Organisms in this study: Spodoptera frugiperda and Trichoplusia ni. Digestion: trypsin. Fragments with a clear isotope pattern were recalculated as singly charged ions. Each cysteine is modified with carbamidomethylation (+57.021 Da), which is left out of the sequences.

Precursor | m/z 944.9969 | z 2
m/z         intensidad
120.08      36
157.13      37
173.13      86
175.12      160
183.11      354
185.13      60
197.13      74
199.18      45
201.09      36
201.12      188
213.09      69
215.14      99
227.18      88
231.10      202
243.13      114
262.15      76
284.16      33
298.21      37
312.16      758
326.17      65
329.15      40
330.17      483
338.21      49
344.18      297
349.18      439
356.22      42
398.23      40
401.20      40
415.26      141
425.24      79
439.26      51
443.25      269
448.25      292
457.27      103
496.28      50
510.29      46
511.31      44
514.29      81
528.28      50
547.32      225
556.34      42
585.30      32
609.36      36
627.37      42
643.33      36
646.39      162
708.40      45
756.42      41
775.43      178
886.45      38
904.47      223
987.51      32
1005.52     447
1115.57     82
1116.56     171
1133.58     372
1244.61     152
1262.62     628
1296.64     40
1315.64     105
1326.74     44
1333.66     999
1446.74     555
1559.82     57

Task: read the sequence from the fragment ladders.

Taking the precursor at m/z 944.9969 with its charge of 2+, we get a neutral mass of 1887.979 Da.

The y ions, taken from the C-terminus, build up from water plus a proton (19.018):
y1 175.12: +156.10 = R
y2 262.15: +87.03 = S
y3 349.18: +87.03 = S
y4 448.25: +99.07 = V
y5 547.32: +99.07 = V
y6 646.39: +99.07 = V
y7 775.43: +129.04 = E
y8 904.47: +129.04 = E
y9 1005.52: +101.05 = T
y10 1133.58: +128.06 = Q
y11 1262.62: +129.04 = E
y12 1333.66: +71.04 = A
y13 1446.74: +113.08 = L/I
y14 1559.82: +113.08 = L/I
How far from the last y ion to MH+? 329.17 = a gap, not read here

b ladder from the N-terminus, baseline proton = 1.007:
b2 201.12: +200.11 = perhaps L/I + S, or T + V (order unknown)
b3 330.17: +129.05 = E
b4 443.25: +113.08 = L/I
b5 556.34: +113.09 = L/I
b6 627.37: +71.03 = A
b7 756.42: +129.05 = E

Putting the steps together: [200.11 Da]ELLAEQTEEVVVSSR. This is not a full sequence. Each L may be isoleucine.

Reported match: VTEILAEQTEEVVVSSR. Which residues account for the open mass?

200.11 Da is VT, whose residues add up to 200.116.
Its calculated mass is 1887.979 Da, and the precursor gives 1887.979.

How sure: confident, 99%
Ions assigned:
157.13	internal-LA-28
173.13	a2
175.12	y1
183.11	b2-18
185.13	internal-LA
199.18	internal-IL-28
201.09	internal-AE
201.12	b2
213.09	internal-TE-18
215.14	internal-EI-28
227.18	internal-IL
231.10	internal-TE
243.13	internal-EI
262.15	y2
298.21	internal-ILA
312.16	b3-18
326.17	internal-TEI-18
329.15	internal-AEQ
330.17	b3
338.21	internal-EIL-18
344.18	internal-TEI
349.18	y3
356.22	internal-EIL
425.24	b4-18
443.25	b4
448.25	y4
457.27	internal-TEIL
547.32	y5
556.34	b5
609.36	b6-18
627.37	b6
646.39	y6
756.42	b7
775.43	y7
904.47	y8
987.51	y9-18
1005.52	y9
1115.57	y10-18
1116.56	y10-17
1133.58	y10
1244.61	y11-18
1262.62	y11
1315.64	y12-18
1333.66	y12
1446.74	y13
1559.82	y14